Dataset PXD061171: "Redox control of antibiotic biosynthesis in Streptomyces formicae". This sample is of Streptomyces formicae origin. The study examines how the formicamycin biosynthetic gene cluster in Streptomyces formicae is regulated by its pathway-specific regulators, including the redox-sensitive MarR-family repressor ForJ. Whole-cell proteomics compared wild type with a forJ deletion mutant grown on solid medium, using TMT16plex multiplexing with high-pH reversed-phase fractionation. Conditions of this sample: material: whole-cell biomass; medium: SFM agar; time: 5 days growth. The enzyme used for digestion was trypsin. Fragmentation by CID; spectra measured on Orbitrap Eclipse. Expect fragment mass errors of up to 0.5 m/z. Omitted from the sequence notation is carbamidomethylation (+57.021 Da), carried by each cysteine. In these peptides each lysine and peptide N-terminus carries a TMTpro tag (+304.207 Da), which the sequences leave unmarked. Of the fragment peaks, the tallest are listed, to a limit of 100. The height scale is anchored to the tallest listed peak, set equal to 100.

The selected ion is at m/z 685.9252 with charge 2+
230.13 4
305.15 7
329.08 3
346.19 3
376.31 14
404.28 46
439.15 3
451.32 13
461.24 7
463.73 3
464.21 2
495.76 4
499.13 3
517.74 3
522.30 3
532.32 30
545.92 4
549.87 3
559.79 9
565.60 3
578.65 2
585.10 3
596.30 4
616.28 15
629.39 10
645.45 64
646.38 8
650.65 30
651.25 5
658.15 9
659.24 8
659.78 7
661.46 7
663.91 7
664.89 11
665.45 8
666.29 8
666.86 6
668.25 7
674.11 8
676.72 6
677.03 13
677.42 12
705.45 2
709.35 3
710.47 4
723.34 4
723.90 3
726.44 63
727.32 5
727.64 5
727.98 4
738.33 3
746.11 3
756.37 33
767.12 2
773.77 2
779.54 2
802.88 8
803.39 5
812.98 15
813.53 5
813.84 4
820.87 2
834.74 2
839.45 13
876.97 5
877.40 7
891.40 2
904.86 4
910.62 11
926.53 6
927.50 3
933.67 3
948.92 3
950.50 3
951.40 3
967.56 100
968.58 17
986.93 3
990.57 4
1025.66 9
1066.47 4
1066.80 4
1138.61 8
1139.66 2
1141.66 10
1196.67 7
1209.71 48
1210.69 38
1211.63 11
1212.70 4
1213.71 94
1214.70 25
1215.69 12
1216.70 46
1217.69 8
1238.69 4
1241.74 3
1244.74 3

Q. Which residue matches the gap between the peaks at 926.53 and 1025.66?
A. Observed 99.13, residue mass 99.07, matched to valine (V).

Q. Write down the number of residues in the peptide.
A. Its length is 11 residues.

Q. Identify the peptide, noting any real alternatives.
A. VGAIPALVNGR [secure, 99%]

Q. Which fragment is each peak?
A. y3 (346.19), a1 (376.31), b1 (404.28), b2 (461.24), b3 (532.32), y6 (629.39), b4 (645.45), b4 iso1 (646.38), p-H2O++ (677.03), y7-NH3 (709.35), y7 (726.44), y7 iso1 (727.32), b6 (813.53), y8 (839.45), y9 (910.62), b7 (926.53), b7 iso1 (927.50), y10-NH3 (950.50), y10 (967.56), y10 iso1 (968.58), b8 (1025.66), b10 (1196.67)